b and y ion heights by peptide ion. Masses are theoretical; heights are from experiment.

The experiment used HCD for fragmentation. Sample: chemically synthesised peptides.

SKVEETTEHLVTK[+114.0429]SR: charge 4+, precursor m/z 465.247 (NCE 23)
175.119	80 <y1>
216.134	310 <b2>
222.626	60 <b4++>
252.648	60 <y3++>
262.151	360 <y2>
287.148	120 <b5++>
303.172	130 <y4++>
315.203	140 <b3>
337.671	170 <b6++>
395.551	80 <y9+++>
429.233	240 <y10+++>
444.245	200 <b4>
452.233	60 <b12+++>
477.778	220 <y7++>
504.289	180 <y3>
521.246	180 <b9++>
532.946	190 <b13+++>
542.299	380 <y8++>
548.285	330 <y13+++>
573.288	310 <b5>
577.788	480 <b10++>
590.983	100 <y14+++>
592.823	999 <y9++>
605.337	480 <y4>
627.322	350 <b11++>
643.347	639 <y10++>
674.336	90 <b6>
704.405	80 <y5>
707.868	340 <y11++>
772.389	150 <y12++>

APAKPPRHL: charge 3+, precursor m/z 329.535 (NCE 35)
132.102	30 <y1>
169.097	100 <b2>
261.661	20 <y4++>
269.161	70 <y2>
310.187	290 <y5++>
374.235	20 <y6++>
425.262	80 <y3>
522.315	380 <y4>
619.367	999 <y5>
747.462	60 <y6>
818.500	70 <y7>

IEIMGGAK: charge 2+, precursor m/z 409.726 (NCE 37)
147.113	979 <y1>
218.150	320 <y2>
243.134	649 <b2>
275.171	390 <y3>
332.193	999 <y4>
463.233	719 <y5>
576.317	410 <y6>
705.360	240 <y7>

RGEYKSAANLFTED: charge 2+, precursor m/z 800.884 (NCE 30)
263.087	315 <y2>
364.135	520 <y3>
489.244	260 <b9++>
511.203	287 <y4>
545.786	602 <b10++>
619.320	999 <b11++>
669.844	643 <b12++>
734.365	944 <b13++>
863.437	342 <b8>
977.480	479 <b9>
1090.564	739 <b10>
1237.632	643 <b11>